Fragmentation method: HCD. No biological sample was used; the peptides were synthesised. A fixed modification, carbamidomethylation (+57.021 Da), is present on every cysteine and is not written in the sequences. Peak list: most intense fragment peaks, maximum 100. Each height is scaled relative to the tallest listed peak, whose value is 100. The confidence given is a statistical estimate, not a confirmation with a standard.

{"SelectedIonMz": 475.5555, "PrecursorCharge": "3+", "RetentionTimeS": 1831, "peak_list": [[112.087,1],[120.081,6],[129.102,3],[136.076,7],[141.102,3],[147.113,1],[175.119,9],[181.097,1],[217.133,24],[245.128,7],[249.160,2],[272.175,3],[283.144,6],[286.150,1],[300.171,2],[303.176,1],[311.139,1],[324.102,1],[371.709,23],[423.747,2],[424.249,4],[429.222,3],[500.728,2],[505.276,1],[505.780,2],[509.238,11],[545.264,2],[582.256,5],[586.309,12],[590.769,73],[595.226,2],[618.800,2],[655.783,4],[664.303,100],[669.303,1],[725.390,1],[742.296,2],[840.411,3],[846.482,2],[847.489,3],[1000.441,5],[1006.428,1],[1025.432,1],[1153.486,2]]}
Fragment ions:
112.087  imm(R-17)
120.081  imm(F)
136.076  imm(Y)
175.119  y1
217.133  a2
245.128  b2
283.144  internal-FY-28
286.150  y2-17
303.176  y2
311.139  internal-FY
324.102  internal-YC
371.709  y5^2
429.222  y6^2
500.728  y7-17^2
509.238  y7^2
582.256  y8-17^2
586.309  y4
590.769  y8^2
595.226  internal-YCDR
664.303  y9^2
725.390  y5-17
840.411  y6-17
1000.441  y7-17
Hits:
1) PFYCDRPWQR, near certain
Elemental formula: C65H89N19O16S
Theoretical neutral mass: 1423.6455 Da
Error: -0.6 ppm
Matched intensity: 87%